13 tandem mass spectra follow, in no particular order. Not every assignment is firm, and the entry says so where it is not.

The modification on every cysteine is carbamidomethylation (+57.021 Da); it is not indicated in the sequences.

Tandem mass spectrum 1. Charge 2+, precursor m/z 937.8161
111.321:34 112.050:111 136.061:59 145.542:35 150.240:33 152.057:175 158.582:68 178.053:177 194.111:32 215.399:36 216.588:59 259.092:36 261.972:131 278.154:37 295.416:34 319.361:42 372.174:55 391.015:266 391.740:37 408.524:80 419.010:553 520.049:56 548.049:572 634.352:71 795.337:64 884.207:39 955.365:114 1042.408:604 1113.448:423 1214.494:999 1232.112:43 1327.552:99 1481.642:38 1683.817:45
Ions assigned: no ion series assigned
Best candidate: unidentified

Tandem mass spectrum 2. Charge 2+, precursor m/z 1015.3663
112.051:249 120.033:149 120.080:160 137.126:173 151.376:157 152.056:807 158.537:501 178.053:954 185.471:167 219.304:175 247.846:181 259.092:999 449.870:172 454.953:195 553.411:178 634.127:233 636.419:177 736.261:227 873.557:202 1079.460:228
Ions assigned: no ion series assigned
Best candidate: no confident match

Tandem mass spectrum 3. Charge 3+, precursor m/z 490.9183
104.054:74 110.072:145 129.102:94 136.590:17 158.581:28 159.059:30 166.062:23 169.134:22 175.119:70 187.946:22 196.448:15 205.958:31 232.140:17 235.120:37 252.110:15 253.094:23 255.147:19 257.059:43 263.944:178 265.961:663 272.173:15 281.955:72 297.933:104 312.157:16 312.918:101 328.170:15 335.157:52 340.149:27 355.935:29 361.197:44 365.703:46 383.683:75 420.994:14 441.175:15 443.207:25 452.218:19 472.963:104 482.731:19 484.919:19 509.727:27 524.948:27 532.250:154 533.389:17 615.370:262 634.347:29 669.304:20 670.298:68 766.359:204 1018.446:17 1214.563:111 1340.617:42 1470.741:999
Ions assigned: y1 175.119 | y6^2 365.703 | precursor-H2O^3 484.919 | y5 615.370 | y12-NH3 1340.617 | precursor 1470.741
Best candidate: LSDRGPDDAVNRR [tentative]

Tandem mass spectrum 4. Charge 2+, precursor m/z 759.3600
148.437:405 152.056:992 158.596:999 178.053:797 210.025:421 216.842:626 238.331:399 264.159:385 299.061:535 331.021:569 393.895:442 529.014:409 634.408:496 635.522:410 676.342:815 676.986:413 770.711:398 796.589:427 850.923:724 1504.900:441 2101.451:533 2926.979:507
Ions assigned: no ion series assigned
Best candidate: unknown

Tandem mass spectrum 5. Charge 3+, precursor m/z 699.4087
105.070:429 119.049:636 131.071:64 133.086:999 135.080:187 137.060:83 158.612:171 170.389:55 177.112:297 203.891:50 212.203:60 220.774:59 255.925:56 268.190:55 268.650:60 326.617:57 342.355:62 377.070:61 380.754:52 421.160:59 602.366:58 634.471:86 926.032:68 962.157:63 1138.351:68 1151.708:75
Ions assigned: no ion series assigned
Best candidate: none found

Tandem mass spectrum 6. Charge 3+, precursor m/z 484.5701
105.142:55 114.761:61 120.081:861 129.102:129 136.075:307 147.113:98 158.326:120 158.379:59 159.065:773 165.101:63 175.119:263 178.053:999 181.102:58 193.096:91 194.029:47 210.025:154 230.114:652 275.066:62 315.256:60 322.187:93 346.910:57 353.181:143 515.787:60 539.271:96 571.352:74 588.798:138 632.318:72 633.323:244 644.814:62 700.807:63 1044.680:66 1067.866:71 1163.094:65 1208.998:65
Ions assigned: no ion series assigned
Best candidate: unidentified

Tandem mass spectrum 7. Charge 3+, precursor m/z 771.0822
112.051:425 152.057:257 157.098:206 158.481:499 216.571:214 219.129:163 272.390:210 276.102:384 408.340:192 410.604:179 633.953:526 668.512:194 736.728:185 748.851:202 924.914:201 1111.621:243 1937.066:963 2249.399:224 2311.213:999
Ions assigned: b2 276.102 | y11 1111.621 | y19 1937.066
Best candidate: M(ox)QVSGLRDIPSPSITDVPVGVK [tentative]

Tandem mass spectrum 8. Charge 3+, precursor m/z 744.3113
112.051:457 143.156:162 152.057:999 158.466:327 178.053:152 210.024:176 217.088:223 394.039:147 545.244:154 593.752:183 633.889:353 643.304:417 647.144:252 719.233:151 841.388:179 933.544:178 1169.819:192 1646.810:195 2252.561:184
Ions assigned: no ion series assigned
Best candidate: no confident match

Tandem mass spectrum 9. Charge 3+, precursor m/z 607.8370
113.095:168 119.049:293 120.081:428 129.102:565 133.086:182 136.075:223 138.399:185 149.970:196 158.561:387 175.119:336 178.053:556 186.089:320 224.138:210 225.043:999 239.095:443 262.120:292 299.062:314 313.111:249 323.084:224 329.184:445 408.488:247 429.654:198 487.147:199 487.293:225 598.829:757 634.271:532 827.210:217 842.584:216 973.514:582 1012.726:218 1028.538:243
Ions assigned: no ion series assigned
Best candidate: unknown

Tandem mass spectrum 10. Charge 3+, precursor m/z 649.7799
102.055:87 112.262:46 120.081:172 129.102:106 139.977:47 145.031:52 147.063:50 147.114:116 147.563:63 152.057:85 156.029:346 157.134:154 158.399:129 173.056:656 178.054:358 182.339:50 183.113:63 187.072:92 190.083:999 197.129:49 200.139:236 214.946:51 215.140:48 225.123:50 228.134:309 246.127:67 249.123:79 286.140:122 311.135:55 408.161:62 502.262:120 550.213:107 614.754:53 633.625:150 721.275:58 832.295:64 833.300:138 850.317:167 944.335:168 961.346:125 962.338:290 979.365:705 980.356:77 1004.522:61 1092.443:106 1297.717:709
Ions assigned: no ion series assigned
Best candidate: not identified

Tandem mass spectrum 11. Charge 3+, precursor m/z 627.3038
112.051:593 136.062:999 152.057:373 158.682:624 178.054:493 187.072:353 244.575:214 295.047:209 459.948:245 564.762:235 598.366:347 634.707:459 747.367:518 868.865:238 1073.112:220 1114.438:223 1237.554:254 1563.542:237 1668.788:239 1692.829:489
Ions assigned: no ion series assigned
Best candidate: unknown

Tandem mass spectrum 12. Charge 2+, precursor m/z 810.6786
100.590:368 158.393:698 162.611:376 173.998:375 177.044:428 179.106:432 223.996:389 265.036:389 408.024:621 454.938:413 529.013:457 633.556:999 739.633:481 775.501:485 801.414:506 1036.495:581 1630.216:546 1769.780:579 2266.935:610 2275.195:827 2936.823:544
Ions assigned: no ion series assigned
Best candidate: unassigned

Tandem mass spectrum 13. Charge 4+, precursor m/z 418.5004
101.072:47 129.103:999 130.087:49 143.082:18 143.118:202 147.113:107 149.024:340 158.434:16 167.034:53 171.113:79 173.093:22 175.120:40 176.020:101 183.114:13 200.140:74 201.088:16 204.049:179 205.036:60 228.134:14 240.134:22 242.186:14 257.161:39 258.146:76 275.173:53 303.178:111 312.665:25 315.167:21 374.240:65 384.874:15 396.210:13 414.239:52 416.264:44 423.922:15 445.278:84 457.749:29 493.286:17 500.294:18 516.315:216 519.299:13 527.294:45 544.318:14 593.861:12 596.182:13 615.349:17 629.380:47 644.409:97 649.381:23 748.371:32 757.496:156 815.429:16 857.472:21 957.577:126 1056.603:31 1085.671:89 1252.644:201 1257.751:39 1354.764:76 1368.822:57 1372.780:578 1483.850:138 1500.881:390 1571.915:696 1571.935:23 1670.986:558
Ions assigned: no ion series assigned
Best candidate: no peptide assigned

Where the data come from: The sample under study is from Escherichia coli. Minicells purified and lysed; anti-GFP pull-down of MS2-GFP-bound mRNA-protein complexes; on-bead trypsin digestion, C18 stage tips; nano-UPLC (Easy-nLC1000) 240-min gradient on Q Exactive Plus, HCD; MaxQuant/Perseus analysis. The protease used was trypsin. Instrument | Q Exactive Plus. The peak lists were processed by MaxQuant, which moves fragments of known charge to their 1+ m/z.